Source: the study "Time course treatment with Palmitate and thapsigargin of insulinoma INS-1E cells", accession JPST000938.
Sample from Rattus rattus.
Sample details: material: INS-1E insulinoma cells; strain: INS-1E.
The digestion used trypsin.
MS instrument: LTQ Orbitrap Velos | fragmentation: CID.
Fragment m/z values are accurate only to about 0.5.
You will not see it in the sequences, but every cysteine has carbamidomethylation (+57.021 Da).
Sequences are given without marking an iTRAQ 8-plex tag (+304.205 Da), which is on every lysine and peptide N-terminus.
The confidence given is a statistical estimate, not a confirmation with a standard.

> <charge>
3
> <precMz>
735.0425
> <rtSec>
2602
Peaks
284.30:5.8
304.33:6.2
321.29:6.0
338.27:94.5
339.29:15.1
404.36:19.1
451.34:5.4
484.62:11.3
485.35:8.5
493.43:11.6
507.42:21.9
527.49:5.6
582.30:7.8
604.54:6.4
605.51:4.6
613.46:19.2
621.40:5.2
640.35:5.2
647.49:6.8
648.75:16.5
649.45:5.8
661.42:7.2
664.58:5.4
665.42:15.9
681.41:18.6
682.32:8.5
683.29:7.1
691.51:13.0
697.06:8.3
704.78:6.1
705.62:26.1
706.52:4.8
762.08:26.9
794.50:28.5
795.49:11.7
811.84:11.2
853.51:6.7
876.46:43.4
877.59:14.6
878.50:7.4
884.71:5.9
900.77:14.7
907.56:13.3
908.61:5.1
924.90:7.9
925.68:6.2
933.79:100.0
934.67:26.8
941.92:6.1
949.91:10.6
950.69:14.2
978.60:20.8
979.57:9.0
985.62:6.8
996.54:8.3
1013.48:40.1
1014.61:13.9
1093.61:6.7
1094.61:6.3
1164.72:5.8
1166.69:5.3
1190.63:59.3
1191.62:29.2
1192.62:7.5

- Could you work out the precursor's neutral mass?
  Using (m/z − 1.00728) × 3, the mass is 2202.106 Da.

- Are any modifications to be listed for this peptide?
  No modification to report.

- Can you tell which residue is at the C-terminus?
  It is arginine (R).

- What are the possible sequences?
  VTCPNHPDAILVEDYR, high, 99%

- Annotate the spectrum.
  321.29: y2-NH3; 338.27: y2; 404.36: b1; 507.42: b6++; 582.30: y4; 613.46: b8++; 647.49: b3-H2O; 648.75: b9++; 664.58: y11++; 665.42: b3; 681.41: y5; 682.32: y5 isotope; 705.62: b10++; 762.08: b11++; 794.50: y6; 795.49: y6 isotope; 811.84: b12++; 900.77: y15++; 907.56: y7; 908.61: y7 isotope; 933.79: b14++; 978.60: y8; 979.57: y8 isotope; 985.62: a6; 996.54: b6-NH3; 1013.48: b6; 1014.61: b6 isotope; 1190.63: y10; 1191.62: y10 isotope